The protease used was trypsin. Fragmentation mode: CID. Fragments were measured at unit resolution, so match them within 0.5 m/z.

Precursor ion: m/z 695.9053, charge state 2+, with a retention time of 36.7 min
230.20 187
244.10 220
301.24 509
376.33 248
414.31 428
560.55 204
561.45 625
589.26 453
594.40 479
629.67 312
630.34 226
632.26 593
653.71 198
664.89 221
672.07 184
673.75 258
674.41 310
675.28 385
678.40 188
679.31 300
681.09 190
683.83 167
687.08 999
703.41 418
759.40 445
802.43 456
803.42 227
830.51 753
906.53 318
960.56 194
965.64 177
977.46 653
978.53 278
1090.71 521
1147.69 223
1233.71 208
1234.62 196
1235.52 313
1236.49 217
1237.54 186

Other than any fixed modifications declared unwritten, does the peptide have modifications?
Yes, modified as follows: a TMT 6/10/11-plex tag on the N-terminus.

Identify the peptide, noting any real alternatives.
1) [TMT6plex]-ALFAAVGTAGQR, confident, 99%

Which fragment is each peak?
687.08 (precursor-H2O(2+)); 830.51 (y9); 977.46 (y10); 561.45 (b3); 632.26 (b4); 1090.71 (y11); 301.24 (b1); 802.43 (b6); 589.26 (y6); 759.40 (y8); 414.31 (b2); 703.41 (b5); 978.53 (y10 13C); 803.42 (b6 13C); 960.56 (b8)

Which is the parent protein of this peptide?
Alpha-aminoadipic semialdehyde dehydrogenase (ALDH7A1, P49419), residues 318 to 329.

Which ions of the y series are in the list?
y6, y8, y9, y10 and y11.

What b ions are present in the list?
b1, b2, b3, b4, b5, b6 and b8.

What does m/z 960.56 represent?
m/z: 960.56 | Ion: b8 | Description: the first 8 residues (ALFAAVGT), charge 1+